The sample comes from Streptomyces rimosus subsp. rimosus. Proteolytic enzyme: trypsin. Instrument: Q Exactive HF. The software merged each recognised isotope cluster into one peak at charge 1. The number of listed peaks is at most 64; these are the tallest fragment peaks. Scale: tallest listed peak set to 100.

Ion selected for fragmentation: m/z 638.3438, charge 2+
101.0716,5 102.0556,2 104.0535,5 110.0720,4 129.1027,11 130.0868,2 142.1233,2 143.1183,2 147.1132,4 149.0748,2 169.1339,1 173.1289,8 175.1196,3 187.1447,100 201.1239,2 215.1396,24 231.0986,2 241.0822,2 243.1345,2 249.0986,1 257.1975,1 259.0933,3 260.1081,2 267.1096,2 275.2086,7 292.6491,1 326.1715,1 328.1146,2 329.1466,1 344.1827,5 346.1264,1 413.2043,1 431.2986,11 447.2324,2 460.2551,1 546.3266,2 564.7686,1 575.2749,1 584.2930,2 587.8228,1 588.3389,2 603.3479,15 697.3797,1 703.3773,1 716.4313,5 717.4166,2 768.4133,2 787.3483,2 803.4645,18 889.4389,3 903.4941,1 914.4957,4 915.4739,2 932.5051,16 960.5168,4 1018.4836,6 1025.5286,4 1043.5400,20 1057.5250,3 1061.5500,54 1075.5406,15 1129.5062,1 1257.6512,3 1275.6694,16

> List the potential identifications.
TIEESLGDGVKK (prob. 99%)

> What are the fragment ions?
[(102.0556, "E immonium"), (129.1027, "y1-H2O"), (130.0868, "y1-NH3"), (147.1132, "y1"), (173.1289, "internal-SL-CO"), (187.1447, "a2"), (201.1239, "internal-SL"), (215.1396, "b2"), (231.0986, "internal-EE-CO"), (241.0822, "internal-EE-H2O"), (243.1345, "internal-IE"), (257.1975, "y2-H2O"), (259.0933, "internal-EE"), (275.2086, "y2"), (326.1715, "b3-H2O"), (328.1146, "internal-EES-H2O"), (329.1466, "internal-GDGV"), (344.1827, "b3"), (346.1264, "internal-EES"), (431.2986, "y4"), (546.3266, "y5"), (587.8228, "y11++"), (603.3479, "y6"), (716.4313, "y7"), (803.4645, "y8"), (914.4957, "y9-H2O"), (915.4739, "y9-NH3"), (932.5051, "y9"), (1043.5400, "y10-H2O"), (1061.5500, "y10")]